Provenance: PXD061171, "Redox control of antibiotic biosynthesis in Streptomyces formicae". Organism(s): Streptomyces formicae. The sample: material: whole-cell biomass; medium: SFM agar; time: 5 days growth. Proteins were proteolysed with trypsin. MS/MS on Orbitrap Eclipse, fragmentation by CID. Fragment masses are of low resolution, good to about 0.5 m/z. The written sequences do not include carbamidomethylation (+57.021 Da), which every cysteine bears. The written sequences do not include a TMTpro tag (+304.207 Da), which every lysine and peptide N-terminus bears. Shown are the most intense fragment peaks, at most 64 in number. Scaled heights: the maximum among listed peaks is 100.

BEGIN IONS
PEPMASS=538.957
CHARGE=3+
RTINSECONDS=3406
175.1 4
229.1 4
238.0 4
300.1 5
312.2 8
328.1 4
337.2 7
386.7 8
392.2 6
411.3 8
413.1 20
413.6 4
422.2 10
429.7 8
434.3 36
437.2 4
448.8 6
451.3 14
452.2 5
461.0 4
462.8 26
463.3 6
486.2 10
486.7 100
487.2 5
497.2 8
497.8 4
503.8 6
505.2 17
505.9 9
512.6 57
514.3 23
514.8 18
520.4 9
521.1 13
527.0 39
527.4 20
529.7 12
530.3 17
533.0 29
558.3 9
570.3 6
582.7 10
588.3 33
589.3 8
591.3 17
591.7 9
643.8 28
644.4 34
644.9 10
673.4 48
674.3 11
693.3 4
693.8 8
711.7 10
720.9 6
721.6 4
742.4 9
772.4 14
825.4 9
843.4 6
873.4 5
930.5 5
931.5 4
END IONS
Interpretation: EPGPGTVDFVHR, secure
Modifications: only the fixed ones
Formula: C66[13C]7H112N18[15N]2O21
Calculated monoisotopic mass: 1613.8486 Da
Share of listed intensity explained: 41%
Protein: NACHT domain-containing protein (KY5_4494c, A0A291QD15)
Protein's organism: Streptomyces formicae
Observed mass: 1613.849 Da
Stretches of unproven order: P2-G3
Peak labels:
| m/z | ion |
|---|---|
| 175.1 | y1 |
| 312.2 | y2 |
| 411.3 | y3 |
| 558.3 | y4 |
| 673.4 | y5 |
| 772.4 | y6 |
| 386.7 | y6(2+) |
| 873.4 | y7 |
| 437.2 | y7(2+) |
| 930.5 | y8 |
| 514.3 | y9(2+) |
| 591.3 | y11(2+) |
| 434.3 | b1 |
| 588.3 | b3 |
| 742.4 | b5 |
| 843.4 | b6 |
| 422.2 | b6(2+) |
| 529.7 | b8(2+) |
| 720.9 | b11(2+) |
| 570.3 | b3-18 |
| 825.4 | b6-18 |
| 462.8 | b7-18(2+) |
| 520.4 | b8-18(2+) |
| 533.0 | prec-18(3+) |
| 589.3 | b3 isotope |
| 674.3 | y5 isotope |